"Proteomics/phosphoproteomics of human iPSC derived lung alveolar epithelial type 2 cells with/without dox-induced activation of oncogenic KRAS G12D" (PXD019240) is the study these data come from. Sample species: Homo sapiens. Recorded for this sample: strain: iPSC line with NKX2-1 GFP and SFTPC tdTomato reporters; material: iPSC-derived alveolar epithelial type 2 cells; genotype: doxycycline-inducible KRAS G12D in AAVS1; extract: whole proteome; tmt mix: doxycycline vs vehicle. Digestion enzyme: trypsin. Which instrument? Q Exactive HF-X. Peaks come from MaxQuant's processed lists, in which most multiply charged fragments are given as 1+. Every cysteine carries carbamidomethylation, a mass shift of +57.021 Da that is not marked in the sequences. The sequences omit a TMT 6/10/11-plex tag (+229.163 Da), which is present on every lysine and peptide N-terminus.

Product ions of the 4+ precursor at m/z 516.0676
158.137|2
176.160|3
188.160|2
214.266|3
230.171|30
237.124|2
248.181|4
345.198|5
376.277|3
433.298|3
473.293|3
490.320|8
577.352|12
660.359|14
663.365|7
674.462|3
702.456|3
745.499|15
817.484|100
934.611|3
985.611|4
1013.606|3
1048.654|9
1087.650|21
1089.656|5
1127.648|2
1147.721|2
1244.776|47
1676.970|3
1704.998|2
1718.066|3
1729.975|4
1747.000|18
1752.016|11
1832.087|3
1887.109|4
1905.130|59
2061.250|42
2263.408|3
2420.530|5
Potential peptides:
1. DKDPVNKSGGK, probability 99%
PTMs: only the fixed ones
Molecular formula: C79[13C]16H161N19[15N]4O26
Monoisotopic mass: 2060.2401 Da
Precursor mass error: +0.6 ppm
Share of listed intensity explained: 59%
Cleavages seen: 10 of 10
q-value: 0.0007
Measured neutral mass: 2060.241 Da
Annotated peaks: 230.171 = tag ion; 345.198 = b1; 376.277 = y1; 433.298 = y2; 473.293 = y3-NH3; 490.320 = y3; 577.352 = y4; 674.462 = a2; 702.456 = b2; 817.484 = b3; 934.611 = y5; 985.611 = a5; 1013.606 = b5; 1048.654 = y6; 1127.648 = b6; 1147.721 = y7; 1244.776 = y8; 2061.250 = p